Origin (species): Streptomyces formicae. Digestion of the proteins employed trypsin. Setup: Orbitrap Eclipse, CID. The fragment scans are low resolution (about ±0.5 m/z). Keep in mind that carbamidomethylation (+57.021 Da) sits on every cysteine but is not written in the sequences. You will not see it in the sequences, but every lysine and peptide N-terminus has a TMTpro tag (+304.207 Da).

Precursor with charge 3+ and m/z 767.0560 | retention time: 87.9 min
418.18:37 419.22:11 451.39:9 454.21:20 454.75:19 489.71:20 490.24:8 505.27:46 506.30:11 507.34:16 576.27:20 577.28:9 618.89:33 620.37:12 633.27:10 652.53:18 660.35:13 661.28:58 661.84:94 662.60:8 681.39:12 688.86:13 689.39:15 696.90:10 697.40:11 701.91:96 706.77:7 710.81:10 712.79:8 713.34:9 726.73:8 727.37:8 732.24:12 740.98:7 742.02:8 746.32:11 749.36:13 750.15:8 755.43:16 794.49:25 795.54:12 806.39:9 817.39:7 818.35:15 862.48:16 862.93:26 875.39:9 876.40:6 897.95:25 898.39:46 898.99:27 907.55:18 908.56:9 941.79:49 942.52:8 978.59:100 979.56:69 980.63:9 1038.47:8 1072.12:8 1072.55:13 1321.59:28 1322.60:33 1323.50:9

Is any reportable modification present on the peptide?
Modifications to report: none.

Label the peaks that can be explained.
y4 = 418.18; y5 = 505.27; y5 isotope = 506.30; y6 = 576.27; y6 isotope = 577.28; y13²⁺ = 661.28; b3 = 681.39; y7 = 689.39; y14²⁺ = 696.90; b4 = 794.49; b4 isotope = 795.54; b12²⁺ = 806.39; y8 = 818.35; b13²⁺ = 862.93; y9 = 875.39; y9 isotope = 876.40; b14²⁺ = 898.39; b5 = 907.55; b5 isotope = 908.56; b15²⁺ = 941.79; b6 = 978.59; b6 isotope = 979.56; y10 = 1038.47; y13 = 1321.59

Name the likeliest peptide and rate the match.
NFDLLAPEGYGELASGGER, probability 99%

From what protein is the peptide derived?
Asparagine--tRNA ligase related protein (KY5_0488c, A0A291Q1Z2), residues 244 to 262.

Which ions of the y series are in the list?
y4, y5, y6, y7, y8, y9, y10, y13 and y14.

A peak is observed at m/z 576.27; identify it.
The peak at m/z 576.27 is assigned to y6, which represents the last 6 residues (ASGGER), charge 1+.